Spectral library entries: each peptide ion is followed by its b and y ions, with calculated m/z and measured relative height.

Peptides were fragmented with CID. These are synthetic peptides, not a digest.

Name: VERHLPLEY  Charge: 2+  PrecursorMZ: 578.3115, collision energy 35
182.081;2 "y1"|229.118;1 "b2"|311.124;3 "y2"|318.185;1 "b5++"|366.711;6 "b6++"|385.219;3 "b3"|386.205;1 "y6++"|423.253;16 "b7++"
424.208;2 "y3"|464.256;8 "y7++"|487.775;100 "b8++"|521.261;44 "y4"|522.278;16 "b4"|634.345;5 "y5"|635.362;71 "b5"|732.415;2 "b6"
771.404;1 "y6"|845.499;14 "b7"|927.505;1 "y7"|974.542;3 "b8"|1056.547;1 "y8"

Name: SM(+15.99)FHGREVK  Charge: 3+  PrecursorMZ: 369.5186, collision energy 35
147.113;2 "y1"|188.116;1 "y3++"|235.075;7 "b2"|246.181;11 "y2"|260.105;1 "b4++"|266.166;1 "y4++"|294.677;8 "y5++"|375.224;1 "y3"
382.143;4 "b3"|431.187;31 "b7++"|436.741;100 "y7++"|480.721;7 "b8++"|510.258;11 "y8++"|519.202;2 "b4"|531.325;1 "y4"|576.224;1 "b5"
588.346;2 "y5"|732.325;1 "b6"|861.367;1 "b7"

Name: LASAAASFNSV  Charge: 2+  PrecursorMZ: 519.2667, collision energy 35
185.128;1 "b2"|205.118;3 "y2"|272.160;2 "b3"|319.161;5 "y3"|343.198;3 "b4"|414.235;17 "b5"|466.230;23 "y4"|485.272;90 "b6"
553.262;100 "y5"|572.304;22 "b7"|624.299;17 "y6"|695.336;5 "y7"|719.372;6 "b8"|766.373;3 "y8"|833.415;8 "b9"|853.405;2 "y9"
920.447;11 "b10"|924.442;1 "y10"